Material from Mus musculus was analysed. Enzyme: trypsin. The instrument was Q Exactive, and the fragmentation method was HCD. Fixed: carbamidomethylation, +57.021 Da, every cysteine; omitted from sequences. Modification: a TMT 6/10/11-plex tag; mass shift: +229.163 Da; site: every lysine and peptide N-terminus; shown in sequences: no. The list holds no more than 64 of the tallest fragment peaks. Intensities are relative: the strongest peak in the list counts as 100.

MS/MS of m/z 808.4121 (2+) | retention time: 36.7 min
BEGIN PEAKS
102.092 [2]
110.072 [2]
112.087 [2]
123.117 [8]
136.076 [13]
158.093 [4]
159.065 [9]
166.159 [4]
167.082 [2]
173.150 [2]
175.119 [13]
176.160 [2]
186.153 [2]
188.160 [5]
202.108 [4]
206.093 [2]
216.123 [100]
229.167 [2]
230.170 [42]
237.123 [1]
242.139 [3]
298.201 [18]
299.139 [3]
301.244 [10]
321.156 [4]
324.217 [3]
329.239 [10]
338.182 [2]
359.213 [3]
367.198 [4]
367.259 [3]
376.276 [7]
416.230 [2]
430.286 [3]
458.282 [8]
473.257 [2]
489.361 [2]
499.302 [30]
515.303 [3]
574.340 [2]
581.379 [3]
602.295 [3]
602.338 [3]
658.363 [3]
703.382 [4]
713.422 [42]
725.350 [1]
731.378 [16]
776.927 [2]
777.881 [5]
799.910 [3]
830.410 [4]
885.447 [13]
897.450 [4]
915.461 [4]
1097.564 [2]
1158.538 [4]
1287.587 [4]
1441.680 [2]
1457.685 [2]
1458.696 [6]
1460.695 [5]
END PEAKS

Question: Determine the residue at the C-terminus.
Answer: Arginine [R].

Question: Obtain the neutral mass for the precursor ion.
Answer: Multiplying (m/z − 1.00728) by 2 gives a neutral mass of 1614.810 Da.

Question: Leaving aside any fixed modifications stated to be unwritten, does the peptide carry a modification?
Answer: Nope.

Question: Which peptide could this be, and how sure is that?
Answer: VEGSEPSVTYYR (very strong, 99%)

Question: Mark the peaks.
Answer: 175.119: y1 | 338.182: y2 | 602.295: y4 | 885.447: y7 | 1158.538: y10 | 1287.587: y11 | 329.239: b1 | 458.282: b2 | 515.303: b3 | 602.338: b4 | 731.378: b5 | 915.461: b7 | 158.093: y1-17 | 321.156: y2-17 | 897.450: b7-18 | 1097.564: b9-18 | 301.244: a1 | 430.286: a2 | 574.340: a4 | 703.382: a5 | 112.087: imm R-17 | 136.076: imm Y | 230.170: whole tag

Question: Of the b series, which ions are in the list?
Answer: b1, b2, b3, b4, b5 and b7.